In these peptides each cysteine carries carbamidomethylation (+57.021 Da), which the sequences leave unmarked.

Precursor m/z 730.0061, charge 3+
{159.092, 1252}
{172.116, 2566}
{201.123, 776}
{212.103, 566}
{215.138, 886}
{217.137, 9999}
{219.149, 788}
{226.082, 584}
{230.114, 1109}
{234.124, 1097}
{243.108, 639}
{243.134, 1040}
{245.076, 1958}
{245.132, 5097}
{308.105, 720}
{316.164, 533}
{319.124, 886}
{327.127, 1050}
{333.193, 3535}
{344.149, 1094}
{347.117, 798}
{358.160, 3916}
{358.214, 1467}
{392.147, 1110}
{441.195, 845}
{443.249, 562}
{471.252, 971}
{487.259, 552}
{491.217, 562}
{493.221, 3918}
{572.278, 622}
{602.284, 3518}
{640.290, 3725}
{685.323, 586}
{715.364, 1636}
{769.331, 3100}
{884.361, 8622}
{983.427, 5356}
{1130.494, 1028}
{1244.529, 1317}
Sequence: MIIEDITQNFVDEFCWK
Reliability: confident
Formula: C99H146N22O30S2; Precursor mass error: -2.4 ppm; Intensity explained: 85%; Backbone bonds with an ion: 13 of 16; Protein match: Argininosuccinate synthase (BJF96_g8571, A0A2J8D106); Protein's organism: Verticillium dahliae; Residues the ladder does not order: M1-I2, T7-Q8, W16-K17
Matched peaks: [(333.193, "y2"), (493.221, "y3"), (640.290, "y4"), (769.331, "y5"), (884.361, "y6"), (983.427, "y7"), (1130.494, "y8"), (1244.529, "y9"), (245.132, "b2"), (358.214, "b3"), (487.259, "b4"), (602.284, "b5"), (715.364, "b6"), (316.164, "y2-NH3"), (217.137, "a2"), (212.103, "internal TQ-H2O"), (215.138, "internal IT"), (230.114, "internal TQ"), (243.108, "internal QN"), (243.134, "internal IE"), (245.076, "internal ED"), (308.105, "internal FC"), (319.124, "internal CW-CO"), (347.117, "internal CW"), (358.160, "internal IED"), (392.147, "internal DEF"), (159.092, "immonium W")]

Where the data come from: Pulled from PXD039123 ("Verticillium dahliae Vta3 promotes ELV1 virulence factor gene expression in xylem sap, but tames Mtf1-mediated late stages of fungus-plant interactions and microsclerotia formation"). This sample is of Verticillium dahliae JR2 origin. Sample conditions: strain: JR2; material: mycelium; medium: potato dextrose medium; time: 5 days growth; extract: GFP-Trap pull-down eluate. The digesting enzyme was trypsin. MS/MS acquired on Q Exactive HF. The software merged each recognised isotope cluster into one peak at charge 1.